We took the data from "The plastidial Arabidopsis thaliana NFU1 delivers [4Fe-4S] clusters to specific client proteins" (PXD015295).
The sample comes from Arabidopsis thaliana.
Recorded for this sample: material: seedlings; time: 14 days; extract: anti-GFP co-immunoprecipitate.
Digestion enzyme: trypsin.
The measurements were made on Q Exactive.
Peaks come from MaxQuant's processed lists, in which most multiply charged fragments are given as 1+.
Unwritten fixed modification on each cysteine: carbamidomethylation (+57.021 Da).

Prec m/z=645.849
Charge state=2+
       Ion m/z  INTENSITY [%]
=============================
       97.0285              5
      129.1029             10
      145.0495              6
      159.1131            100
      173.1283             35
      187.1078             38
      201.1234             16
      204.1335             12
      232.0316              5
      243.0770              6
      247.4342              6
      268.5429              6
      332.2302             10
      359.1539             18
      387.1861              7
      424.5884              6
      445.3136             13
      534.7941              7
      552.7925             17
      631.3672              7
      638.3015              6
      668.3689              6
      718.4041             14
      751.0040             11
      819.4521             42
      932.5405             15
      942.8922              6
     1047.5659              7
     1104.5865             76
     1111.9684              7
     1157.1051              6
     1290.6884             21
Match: SVGDLTSADLKGK
Estimated confidence: confident
Alternative assignments: n/a
Modified residues: none | Share of listed intensity explained: 75% | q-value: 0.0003 | Neutral mass: 1289.683 Da | Residues the ladder does not order: S1-V2, A8-D9, G12-K13
Peak assignments:
ion	m/z
y2	204.1335
y3	332.2302
y4	445.3136
y6	631.3672
y7	718.4041
y8	819.4521
y9	932.5405
y10	1047.5659
y11	1104.5865
y11(2+)	552.7925
b2	187.1078
b4	359.1539
y1-H2O	129.1029
a2	159.1131
precursor	1290.6884
int(GDLT)	387.1861